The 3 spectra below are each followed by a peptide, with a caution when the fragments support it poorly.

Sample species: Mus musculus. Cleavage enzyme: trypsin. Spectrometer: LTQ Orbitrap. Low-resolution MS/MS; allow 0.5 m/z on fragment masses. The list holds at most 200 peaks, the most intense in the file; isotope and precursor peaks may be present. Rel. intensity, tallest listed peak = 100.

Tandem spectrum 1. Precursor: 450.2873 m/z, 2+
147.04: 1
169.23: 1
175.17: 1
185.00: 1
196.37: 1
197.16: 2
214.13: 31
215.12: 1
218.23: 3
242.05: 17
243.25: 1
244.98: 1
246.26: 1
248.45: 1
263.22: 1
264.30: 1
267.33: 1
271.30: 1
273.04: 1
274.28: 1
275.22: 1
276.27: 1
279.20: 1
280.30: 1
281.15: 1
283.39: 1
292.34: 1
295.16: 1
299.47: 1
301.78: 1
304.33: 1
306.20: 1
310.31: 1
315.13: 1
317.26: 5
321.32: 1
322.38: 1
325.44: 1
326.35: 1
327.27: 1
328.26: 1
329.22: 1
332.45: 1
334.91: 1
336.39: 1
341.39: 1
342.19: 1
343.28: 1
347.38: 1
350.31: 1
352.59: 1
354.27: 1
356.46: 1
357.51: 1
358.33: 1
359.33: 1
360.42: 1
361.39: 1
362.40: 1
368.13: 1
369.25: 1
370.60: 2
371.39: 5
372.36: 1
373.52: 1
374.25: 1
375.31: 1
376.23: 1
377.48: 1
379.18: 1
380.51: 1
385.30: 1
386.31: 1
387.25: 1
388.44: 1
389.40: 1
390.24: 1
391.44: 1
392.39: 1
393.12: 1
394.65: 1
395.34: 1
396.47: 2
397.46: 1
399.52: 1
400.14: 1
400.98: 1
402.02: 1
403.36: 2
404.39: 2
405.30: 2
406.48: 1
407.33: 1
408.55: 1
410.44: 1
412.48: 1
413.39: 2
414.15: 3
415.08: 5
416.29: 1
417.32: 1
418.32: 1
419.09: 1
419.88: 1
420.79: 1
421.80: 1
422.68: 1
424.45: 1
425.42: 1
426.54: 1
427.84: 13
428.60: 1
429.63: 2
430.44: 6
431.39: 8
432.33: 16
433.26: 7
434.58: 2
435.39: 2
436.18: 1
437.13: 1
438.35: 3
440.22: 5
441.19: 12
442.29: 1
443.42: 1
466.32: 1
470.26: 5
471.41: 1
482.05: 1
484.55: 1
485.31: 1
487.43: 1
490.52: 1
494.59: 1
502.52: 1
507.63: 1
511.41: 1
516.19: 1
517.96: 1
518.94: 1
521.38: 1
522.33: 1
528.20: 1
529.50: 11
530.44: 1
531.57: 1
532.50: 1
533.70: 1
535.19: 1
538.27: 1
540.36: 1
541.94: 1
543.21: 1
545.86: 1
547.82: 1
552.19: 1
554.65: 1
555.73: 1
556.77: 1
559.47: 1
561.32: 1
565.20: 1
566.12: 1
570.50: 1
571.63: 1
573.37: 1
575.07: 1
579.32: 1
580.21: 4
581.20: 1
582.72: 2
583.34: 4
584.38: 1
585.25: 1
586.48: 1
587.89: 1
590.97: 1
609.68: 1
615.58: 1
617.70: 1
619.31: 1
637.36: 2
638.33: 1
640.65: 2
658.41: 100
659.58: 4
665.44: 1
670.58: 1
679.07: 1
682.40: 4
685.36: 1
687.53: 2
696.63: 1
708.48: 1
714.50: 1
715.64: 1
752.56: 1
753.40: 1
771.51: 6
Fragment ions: y6 (658.41), a2 (214.13), b2 (242.05), parent-H2O++ (441.19), y5 (529.50), y4 (430.44), y7 (771.51), y3 (317.26), b4 (470.26), b5 (583.34), y6 iso1 (659.58), b6 (682.40), y2 (218.23), b4 iso1 (471.41), b5 iso1 (584.38), y5 iso1 (530.44)
Top candidate: (+57.02)-ALEVLVAK 0.85
Mass error: +12.5 ppm
Matched intensity: 51%
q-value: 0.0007
Taxon: Mus musculus
Stretches of unproven order: A7-K8

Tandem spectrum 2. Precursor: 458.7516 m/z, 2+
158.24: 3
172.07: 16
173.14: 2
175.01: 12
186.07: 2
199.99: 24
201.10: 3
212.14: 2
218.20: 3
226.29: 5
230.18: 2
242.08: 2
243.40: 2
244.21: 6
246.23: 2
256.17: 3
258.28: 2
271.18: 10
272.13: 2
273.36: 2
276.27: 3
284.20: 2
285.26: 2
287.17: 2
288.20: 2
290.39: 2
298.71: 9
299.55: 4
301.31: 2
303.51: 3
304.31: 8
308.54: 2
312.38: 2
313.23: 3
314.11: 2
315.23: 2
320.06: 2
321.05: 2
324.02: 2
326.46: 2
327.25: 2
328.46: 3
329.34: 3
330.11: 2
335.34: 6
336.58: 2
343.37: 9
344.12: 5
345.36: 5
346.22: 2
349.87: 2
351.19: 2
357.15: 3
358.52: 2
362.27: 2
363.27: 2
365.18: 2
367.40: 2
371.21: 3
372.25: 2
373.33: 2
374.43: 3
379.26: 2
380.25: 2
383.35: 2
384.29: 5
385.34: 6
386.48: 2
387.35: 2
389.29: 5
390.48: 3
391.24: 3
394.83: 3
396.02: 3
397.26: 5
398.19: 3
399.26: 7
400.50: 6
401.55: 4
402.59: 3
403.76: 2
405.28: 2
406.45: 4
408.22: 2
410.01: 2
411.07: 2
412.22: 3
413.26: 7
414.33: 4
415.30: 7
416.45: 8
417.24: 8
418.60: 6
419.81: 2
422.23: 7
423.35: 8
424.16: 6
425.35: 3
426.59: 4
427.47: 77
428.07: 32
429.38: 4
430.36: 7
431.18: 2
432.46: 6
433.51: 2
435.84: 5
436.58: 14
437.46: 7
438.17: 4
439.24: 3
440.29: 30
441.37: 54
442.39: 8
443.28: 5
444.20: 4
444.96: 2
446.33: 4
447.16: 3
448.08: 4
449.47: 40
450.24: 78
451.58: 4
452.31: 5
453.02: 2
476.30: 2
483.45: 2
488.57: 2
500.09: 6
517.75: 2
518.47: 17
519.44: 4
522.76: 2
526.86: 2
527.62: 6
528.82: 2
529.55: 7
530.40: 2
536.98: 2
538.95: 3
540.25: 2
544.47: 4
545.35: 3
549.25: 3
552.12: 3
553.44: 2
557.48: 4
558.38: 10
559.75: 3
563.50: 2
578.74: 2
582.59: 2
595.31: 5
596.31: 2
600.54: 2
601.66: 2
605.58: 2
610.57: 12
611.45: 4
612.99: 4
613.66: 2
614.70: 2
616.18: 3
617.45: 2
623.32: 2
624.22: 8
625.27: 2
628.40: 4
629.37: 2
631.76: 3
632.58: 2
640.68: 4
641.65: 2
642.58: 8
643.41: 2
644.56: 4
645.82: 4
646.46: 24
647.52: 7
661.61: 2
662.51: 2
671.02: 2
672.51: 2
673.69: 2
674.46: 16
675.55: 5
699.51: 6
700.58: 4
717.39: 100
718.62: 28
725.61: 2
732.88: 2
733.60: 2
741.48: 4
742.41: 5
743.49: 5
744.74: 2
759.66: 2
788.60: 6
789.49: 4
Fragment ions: y6 (717.39), parent-H2O++ (449.47), b2 (199.99), y5 (646.46), y4 (518.47), a2 (172.07), y1 (175.01), b3 (271.18), y3 (417.24), y5 iso1 (647.52), b7 (742.41), y4 iso1 (519.44)
Top candidate: (+57.02)-AAAQTLER 0.80

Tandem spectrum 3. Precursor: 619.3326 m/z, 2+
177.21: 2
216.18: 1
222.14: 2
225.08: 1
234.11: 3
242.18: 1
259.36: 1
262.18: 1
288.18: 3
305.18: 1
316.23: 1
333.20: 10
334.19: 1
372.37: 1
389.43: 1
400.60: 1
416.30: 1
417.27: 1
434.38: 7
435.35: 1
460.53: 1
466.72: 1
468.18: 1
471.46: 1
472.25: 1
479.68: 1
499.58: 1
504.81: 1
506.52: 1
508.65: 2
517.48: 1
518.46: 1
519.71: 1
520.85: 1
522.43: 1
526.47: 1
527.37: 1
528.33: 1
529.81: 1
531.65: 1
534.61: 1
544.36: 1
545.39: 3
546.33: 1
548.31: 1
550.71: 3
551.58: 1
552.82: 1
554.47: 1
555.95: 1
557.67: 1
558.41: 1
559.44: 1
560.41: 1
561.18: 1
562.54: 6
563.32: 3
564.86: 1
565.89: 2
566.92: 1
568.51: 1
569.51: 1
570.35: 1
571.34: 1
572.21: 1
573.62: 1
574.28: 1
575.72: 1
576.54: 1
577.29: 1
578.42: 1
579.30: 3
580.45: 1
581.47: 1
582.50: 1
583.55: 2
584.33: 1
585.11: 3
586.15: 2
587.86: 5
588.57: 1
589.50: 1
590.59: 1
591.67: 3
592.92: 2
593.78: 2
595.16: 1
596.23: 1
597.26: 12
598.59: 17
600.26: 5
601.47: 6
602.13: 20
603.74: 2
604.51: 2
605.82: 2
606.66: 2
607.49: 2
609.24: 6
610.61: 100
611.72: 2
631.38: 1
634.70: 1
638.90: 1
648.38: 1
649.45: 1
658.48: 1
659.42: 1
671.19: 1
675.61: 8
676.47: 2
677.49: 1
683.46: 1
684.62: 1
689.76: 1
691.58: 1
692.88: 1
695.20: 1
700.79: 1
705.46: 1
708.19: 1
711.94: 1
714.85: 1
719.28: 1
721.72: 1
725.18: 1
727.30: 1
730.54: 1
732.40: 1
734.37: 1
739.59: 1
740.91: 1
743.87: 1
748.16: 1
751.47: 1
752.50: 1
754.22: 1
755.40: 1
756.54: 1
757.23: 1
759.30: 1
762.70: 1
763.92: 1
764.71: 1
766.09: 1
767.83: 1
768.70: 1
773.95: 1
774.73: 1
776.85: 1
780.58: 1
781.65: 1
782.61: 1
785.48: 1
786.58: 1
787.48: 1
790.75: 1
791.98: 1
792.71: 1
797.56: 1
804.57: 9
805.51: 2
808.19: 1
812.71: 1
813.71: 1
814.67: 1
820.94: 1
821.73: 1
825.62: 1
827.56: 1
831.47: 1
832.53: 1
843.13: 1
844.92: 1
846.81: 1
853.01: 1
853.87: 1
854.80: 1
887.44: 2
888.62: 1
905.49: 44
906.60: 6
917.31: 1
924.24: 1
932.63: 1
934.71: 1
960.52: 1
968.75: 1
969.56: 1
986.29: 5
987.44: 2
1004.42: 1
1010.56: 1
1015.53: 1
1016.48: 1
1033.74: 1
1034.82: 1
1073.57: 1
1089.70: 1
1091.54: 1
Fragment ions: parent-H2O++ (610.61), y8 or b7 (905.49), b2 or y3 (333.20), y7 or b6 (804.57), y6 (675.61), y5 (562.54), y2 (234.11)
Top candidate: (+57.02)-FQTEIQTVSK 0.85
Mass error: +12.6 ppm
Matched intensity: 42%
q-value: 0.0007
Taxon: Mus musculus
Stretches of unproven order: F1-E4, Q6-V8, S9-K10